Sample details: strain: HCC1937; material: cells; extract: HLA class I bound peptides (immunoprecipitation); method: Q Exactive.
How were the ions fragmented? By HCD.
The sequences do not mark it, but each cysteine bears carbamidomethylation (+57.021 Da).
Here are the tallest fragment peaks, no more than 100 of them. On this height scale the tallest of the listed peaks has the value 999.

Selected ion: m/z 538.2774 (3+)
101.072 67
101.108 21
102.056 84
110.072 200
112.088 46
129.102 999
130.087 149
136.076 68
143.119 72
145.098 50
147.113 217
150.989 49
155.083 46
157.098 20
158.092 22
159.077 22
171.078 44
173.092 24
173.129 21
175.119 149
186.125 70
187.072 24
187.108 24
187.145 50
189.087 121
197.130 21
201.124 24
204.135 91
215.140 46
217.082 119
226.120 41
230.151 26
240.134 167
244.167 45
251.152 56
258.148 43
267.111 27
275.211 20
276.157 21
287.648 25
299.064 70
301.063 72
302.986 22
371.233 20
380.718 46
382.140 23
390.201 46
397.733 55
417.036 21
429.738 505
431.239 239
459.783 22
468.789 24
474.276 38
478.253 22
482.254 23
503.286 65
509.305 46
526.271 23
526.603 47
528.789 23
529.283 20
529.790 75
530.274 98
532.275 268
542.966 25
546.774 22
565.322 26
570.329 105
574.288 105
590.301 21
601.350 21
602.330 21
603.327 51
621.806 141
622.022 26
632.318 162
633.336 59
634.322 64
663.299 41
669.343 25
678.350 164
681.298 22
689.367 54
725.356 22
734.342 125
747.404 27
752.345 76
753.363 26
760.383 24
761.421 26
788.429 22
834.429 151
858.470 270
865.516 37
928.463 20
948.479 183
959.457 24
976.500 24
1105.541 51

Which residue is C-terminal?
Lysine [K].

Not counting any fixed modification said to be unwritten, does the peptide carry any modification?
None to report.

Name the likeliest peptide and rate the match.
EKIHEDTKEINEK, probability 99%

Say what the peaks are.
129.102 = y1-H2O, 532.275 = parent-H2O 3+, 431.239 = y7 2+, 147.113 = y1, 110.072 = immonium H, 240.134 = b2-H2O, 678.350 = y11 2+, 632.318 = y5, 130.087 = y1-NH3, 621.806 = y10 2+, 734.342 = b6-H2O, 102.056 = a1, 503.286 = y4, 603.327 = b10-H2O 2+, 1105.541 = y9, 390.201 = y3, 380.718 = y6 2+, 258.148 = b2, 230.151 = a2, 669.343 = b11 2+, 959.457 = y8-NH3, 976.500 = y8, 382.140 = internal HED, 482.254 = b8-H2O 2+, 546.774 = b9-H2O 2+, 725.356 = b12-NH3 2+, 101.108 = immonium K, 276.157 = y2, 371.233 = b3

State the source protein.
Structural maintenance of chromosomes protein 4 (SMC4, Q9NTJ3), residues 342 to 354.

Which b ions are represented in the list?
b2, b3 and b11.

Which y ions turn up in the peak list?
y1, y2, y3, y4, y5, y6, y7, y8, y9, y10 and y11.

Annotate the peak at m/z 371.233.
What appears at m/z 371.233 is b3, namely the first 3 residues (EKI), charge 1+.